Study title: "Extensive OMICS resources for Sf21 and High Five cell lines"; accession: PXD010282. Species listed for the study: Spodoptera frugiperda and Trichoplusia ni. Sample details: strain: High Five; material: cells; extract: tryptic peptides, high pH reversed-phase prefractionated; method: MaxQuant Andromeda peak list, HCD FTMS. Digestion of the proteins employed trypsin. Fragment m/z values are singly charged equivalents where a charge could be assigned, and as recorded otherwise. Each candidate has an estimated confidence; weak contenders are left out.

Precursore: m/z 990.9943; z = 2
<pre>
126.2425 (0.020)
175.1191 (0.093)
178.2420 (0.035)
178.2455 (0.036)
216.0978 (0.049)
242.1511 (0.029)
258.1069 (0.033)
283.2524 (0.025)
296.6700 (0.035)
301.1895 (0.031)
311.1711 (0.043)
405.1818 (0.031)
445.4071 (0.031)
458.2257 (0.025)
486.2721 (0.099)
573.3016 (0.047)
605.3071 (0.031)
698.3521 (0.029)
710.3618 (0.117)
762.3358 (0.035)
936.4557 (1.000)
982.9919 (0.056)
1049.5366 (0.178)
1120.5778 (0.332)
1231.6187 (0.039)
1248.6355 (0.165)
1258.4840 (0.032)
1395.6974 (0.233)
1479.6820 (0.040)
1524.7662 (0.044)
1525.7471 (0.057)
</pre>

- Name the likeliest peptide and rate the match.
  GASLQEFQALPEHSPVDR
Certainty: secure, 99%

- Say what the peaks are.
  175.1191 is y1, 486.2721 is y4, 573.3016 is y5, 710.3618 is y6, 936.4557 is y8, 1049.5366 is y9, 1120.5778 is y10, 1248.6355 is y11, 1395.6974 is y12, 698.3521 is y12²⁺, 1524.7662 is y13, 216.0978 is b3, 1231.6187 is y11-NH3, 311.1711 is b4-H2O, 242.1511 is internal-LQ, 258.1069 is internal-QE, 458.2257 is internal-SLQE

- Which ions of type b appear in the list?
  b3.